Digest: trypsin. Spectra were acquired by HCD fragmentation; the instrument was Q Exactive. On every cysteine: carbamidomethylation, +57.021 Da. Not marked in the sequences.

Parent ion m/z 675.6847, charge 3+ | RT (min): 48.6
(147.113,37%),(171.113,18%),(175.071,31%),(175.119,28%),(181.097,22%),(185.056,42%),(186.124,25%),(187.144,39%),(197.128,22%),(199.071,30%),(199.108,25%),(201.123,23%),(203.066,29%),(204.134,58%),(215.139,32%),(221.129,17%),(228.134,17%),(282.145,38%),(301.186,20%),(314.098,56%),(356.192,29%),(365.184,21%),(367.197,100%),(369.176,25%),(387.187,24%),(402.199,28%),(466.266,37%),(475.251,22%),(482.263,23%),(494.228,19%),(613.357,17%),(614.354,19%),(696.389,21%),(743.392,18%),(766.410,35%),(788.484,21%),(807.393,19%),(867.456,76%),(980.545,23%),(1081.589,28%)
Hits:
1. DSEPTTSILTITSNVVYGK: 0.99
Theoretical neutral mass: 2024.0314 Da; Precursor error: +0.4 ppm; Explained intensity: 70%; Bonds covered: 9 of 18; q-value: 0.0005; Residues whose order the peaks leave open: D1-S2, E3-L9, S13-V15
Labelled peaks: {"y(1)": 147.113, "y(2)": 204.134, "y(3)": 367.197, "y(4)": 466.266, "y(7)": 766.410, "y(8)": 867.456, "y(9)": 980.545, "y(10)": 1081.589, "b(2)": 203.066, "y(2)-H2O": 186.124, "y(9)-NH3 2+": 482.263, "b(2)-H2O": 185.056, "b(3)-H2O": 314.098, "a(2)": 175.071, "int. PT-CO": 171.113, "int. PT-H2O": 181.097, "int. LT-CO": 187.144, "int. LT-H2O": 197.128, "int. PT": 199.108, "int. SI": 201.123, "int. LT": 215.139, "int. PTTS": 387.187, "int. TSNV": 402.199, "int. PTTSIL": 613.357}